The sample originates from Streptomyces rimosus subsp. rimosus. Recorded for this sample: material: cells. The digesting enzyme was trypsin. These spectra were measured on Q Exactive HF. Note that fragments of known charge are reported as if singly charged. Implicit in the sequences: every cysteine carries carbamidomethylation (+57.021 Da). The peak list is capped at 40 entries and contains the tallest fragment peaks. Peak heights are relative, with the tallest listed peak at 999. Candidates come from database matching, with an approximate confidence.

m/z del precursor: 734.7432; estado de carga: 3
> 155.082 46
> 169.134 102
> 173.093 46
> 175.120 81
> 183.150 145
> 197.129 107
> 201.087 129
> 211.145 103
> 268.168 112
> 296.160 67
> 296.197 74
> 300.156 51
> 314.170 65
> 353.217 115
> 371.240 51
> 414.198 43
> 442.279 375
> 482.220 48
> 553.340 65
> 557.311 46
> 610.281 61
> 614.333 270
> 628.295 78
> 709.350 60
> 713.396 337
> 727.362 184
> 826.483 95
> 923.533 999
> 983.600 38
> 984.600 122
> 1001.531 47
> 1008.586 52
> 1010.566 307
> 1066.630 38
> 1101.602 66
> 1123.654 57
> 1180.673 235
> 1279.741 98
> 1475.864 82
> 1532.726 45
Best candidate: EAIADAGVPVVGLSPIVGDAPVR
How sure: 0.99
Next best: none in contention
Calculated mass: 2201.2056 Da | Share of listed intensity explained: 89% | Bond coverage: 16 of 22 | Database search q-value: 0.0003 | Protein: Phosphoenolpyruvate transferase (cofD, A0ABY3Z5N9) | Position in protein: 216-238 | Taxon: Streptomyces rimosus | Measured neutral mass: 2201.208 Da | Order not fixed by the main ion series: E1-A2, A4-G7, P9-V10, P21-V22
Peaks accounted for: 175.120 -> y1, 371.240 -> y3, 442.279 -> y4, 557.311 -> y5, 614.333 -> y6, 713.396 -> y7, 826.483 -> y8, 923.533 -> y9, 1010.566 -> y10, 1123.654 -> y11, 1180.673 -> y12, 1279.741 -> y13, 1475.864 -> y15, 201.087 -> b2, 314.170 -> b3, 628.295 -> b7, 727.362 -> b8, 296.160 -> b3-H2O, 610.281 -> b7-H2O, 709.350 -> b8-H2O, 173.093 -> a2, 169.134 -> internal VP-CO, 183.150 -> internal PI-CO, 197.129 -> internal VP, 211.145 -> internal PI, 268.168 -> internal APV, 296.197 -> internal VPV, 300.156 -> internal IAD, 353.217 -> internal GVPV, 553.340 -> internal PVVGLS